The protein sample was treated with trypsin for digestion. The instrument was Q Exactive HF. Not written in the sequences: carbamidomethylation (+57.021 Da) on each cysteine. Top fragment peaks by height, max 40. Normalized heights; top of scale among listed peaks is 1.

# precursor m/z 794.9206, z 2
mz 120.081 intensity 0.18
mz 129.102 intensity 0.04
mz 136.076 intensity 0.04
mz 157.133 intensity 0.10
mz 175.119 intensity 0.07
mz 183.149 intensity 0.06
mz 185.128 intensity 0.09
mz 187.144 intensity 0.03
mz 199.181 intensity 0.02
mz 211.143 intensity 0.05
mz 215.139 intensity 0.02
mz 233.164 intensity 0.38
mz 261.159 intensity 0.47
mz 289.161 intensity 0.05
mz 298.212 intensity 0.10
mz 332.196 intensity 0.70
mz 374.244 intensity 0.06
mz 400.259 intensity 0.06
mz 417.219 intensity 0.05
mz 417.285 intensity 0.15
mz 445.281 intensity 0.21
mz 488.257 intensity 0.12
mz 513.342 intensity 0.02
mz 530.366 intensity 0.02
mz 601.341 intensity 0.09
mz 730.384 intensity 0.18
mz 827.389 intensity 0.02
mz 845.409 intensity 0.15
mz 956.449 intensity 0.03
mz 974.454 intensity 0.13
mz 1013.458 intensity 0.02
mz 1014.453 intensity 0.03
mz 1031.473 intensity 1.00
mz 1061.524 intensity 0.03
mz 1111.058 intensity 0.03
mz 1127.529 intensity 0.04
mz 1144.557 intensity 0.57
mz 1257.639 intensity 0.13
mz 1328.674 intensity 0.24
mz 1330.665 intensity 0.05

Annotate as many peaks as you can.
120.081 (immonium F), 157.133 (int IA-CO), 175.119 (y1+), 185.128 (int IA), 233.164 (a2+), 261.159 (b2+), 289.161 (y2+), 298.212 (int IAI), 332.196 (b3+), 417.219 (y3+), 417.285 (a4+), 445.281 (b4+), 488.257 (y4+), 601.341 (y5+), 730.384 (y6+), 845.409 (y7+), 956.449 (y8-H2O+), 974.454 (y8+), 1013.458 (y9-H2O+), 1014.453 (y9-NH3+), 1031.473 (y9+), 1127.529 (y10-NH3+), 1144.557 (y10+), 1257.639 (y11+), 1328.674 (y12+)

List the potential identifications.
FIAILGEDELAQNR
Est. probability: 99%